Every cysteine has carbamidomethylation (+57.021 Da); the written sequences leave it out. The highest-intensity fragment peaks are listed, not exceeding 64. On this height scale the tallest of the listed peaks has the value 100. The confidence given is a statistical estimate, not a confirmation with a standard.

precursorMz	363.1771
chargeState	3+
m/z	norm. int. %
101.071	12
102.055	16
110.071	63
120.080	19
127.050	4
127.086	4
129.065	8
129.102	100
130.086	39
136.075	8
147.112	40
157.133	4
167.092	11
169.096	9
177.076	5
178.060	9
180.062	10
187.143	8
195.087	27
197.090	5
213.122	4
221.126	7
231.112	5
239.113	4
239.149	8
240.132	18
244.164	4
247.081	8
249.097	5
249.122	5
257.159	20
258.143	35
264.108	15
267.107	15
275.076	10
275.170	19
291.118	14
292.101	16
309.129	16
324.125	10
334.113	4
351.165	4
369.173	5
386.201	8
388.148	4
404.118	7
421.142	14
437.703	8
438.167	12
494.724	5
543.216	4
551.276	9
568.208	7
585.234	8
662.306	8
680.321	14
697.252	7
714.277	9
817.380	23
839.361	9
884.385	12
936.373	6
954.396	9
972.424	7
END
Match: VNGHEFEQK (confidence 99%)
Formula: C47H70N14O16
Calculated monoisotopic mass: 1086.5094 Da
Error: +0.0 ppm
Bond coverage: 7 of 8
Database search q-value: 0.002
Precursor neutral mass: 1086.509 Da
Peak identities: 147.11 y1; 275.17 y2; 551.28 y4; 680.32 y5; 817.38 y6; 437.70 y7++; 494.72 y8++; 129.10 y1-H2O; 130.09 y1-NH3; 257.16 y2-H2O; 258.14 y2-NH3; 386.20 y3-H2O; 662.31 y5-H2O; 197.09 b2-NH3; 309.13 int. NGH; 543.22 int. HEFE; 101.07 immonium Q; 102.06 immonium E; 110.07 immonium H; 120.08 immonium F

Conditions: Digest: trypsin. Measured on Q Exactive. Processing: isotope clusters collapsed and converted to charge 1; other peaks left as measured.